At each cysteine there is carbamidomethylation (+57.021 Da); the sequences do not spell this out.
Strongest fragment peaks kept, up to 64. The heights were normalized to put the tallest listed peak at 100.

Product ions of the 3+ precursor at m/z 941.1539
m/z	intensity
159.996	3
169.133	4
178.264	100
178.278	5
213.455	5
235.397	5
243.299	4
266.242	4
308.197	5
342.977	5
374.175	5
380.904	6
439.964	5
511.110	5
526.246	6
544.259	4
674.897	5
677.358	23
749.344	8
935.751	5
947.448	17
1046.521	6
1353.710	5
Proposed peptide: ETEALLQSIGISPEPPLVPTPM(+15.99)SPSSK, probability 0.60
Observed mass: 2820.440 Da
Explained peaks:
159.996	3	?
169.133	4	?
178.264	100	?
178.278	5	?
213.455	5	?
235.397	5	?
243.299	4	?
266.242	4	?
308.197	5	internal PPL
342.977	5	?
374.175	5	?
380.904	6	?
439.964	5	?
511.110	5	?
526.246	6	b5-H2O
544.259	4	b5
674.897	5	?
677.358	23	y13^2+
749.344	8	y7
935.751	5	?
947.448	17	y9
1046.521	6	y10
1353.710	5	y13

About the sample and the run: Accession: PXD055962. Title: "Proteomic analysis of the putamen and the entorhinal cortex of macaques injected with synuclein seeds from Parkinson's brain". Experimental condition: organism: Papio (baboon). Proteolysis was carried out with trypsin. Measured on Orbitrap Fusion Lumos (HCD).